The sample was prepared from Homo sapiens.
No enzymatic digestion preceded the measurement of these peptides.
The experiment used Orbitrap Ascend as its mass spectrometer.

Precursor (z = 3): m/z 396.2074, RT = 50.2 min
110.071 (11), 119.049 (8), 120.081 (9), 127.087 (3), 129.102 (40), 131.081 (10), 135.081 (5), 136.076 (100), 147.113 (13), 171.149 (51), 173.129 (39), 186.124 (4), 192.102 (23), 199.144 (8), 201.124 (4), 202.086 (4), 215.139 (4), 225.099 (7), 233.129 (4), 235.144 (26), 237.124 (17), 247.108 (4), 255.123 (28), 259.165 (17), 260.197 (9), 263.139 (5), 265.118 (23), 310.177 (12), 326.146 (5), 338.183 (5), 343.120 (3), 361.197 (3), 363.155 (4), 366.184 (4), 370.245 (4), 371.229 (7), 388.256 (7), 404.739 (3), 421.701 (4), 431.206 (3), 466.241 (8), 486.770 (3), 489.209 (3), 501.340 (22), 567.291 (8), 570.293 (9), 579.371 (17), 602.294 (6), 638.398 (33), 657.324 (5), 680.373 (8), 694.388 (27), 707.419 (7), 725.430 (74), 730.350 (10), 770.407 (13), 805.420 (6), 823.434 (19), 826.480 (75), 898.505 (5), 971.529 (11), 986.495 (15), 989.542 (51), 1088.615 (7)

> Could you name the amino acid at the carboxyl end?
Residue: lysine (K).

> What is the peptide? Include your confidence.
1. TVYEDLRYK (confidence 99%)

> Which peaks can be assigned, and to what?
147.113 (y1+), 310.177 (y2+), 694.388 (y5+), 823.434 (y6+), 986.495 (y7+), 201.124 (b2+), 129.102 (y1-H2O+), 805.420 (y6-H2O+), 173.129 (a2+), 136.076 (immonium Y)
Apparently also in the isolation window: VVYTSHLQLK, 3+, precursor 396.56. Ions: 199.144 (b2+), 260.197 (y2+), 388.256 (y3+), 501.340 (y4+), 638.398 (y5+), 725.430 (y6+), 826.480 (y7+), 989.542 (y8+), 1088.615 (y9+)